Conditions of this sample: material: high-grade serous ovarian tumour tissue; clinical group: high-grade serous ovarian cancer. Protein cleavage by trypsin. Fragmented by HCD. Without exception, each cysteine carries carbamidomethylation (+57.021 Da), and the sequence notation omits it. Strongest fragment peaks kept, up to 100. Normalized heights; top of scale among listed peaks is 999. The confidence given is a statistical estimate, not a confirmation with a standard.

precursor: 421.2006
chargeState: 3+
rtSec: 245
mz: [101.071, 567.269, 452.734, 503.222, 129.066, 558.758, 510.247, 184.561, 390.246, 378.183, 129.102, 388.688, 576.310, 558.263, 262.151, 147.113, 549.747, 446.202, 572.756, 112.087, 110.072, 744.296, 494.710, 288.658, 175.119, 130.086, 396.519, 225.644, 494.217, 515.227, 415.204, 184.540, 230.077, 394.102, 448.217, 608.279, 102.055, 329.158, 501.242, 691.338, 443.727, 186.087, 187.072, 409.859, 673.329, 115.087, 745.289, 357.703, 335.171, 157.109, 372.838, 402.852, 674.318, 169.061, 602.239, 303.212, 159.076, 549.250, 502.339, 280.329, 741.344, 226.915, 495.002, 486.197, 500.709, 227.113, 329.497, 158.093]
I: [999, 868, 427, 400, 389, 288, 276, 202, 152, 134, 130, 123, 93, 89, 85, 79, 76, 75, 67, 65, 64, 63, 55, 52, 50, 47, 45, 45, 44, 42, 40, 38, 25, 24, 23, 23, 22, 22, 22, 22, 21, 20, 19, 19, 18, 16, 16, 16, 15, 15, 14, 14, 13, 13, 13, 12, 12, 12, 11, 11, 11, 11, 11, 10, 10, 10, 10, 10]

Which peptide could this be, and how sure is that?
GANDGRN[Deamidated]GESRK - 0.99

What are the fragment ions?
101.071: a2
102.055: imm E
112.087: imm R-NH3
129.066: b2
129.102: y1-H2O
130.086: y1-NH3
147.113: y1
158.093: internal-AN-CO
159.076: internal-GE-CO
169.061: internal-GE-H2O
186.087: internal-AN
187.072: internal-GE
230.077: internal-ND
288.658: y5++
303.212: y2
329.158: internal-DGR
390.246: y3
443.727: y8-H2O++
452.734: y8++
501.242: y9-H2O++
510.247: y9++
558.263: y10-H2O++
558.758: y10-NH3++
567.269: y10++
576.310: y5
673.329: y6-H2O
691.338: y6

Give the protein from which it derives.
ATP-dependent RNA helicase DDX42 (DDX42, Q86XP3), residues 876 to 887.

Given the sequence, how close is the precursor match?
The m/z should be 421.2008 in theory, so the error is -0.6 ppm.